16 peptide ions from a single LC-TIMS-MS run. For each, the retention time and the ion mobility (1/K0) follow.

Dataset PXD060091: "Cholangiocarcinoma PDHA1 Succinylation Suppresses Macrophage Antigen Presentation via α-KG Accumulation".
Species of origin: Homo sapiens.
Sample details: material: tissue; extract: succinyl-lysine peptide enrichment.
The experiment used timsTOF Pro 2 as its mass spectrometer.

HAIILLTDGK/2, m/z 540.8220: 24.1 min, 1/K0 0.874
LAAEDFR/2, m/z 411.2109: 15.4 min, 1/K0 0.776
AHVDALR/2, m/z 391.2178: 6.0 min, 1/K0 0.771
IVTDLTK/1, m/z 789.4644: 15.4 min, 1/K0 0.960
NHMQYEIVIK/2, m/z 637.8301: 23.5 min, 1/K0 0.951
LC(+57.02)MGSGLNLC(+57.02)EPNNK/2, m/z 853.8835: 30.8 min, 1/K0 1.054
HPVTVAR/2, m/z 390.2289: 4.5 min, 1/K0 0.757
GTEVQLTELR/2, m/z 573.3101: 25.6 min, 1/K0 0.889
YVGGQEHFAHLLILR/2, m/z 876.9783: 35.0 min, 1/K0 1.146
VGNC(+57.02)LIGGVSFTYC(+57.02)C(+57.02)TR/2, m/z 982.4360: 41.2 min, 1/K0 1.140
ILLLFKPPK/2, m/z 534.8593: 38.7 min, 1/K0 0.889
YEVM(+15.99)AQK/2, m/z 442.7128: 6.4 min, 1/K0 0.781
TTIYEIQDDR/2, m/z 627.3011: 21.1 min, 1/K0 0.923
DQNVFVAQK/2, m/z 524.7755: 15.6 min, 1/K0 0.832
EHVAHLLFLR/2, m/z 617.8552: 29.1 min, 1/K0 0.938
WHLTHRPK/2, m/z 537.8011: 5.6 min, 1/K0 0.879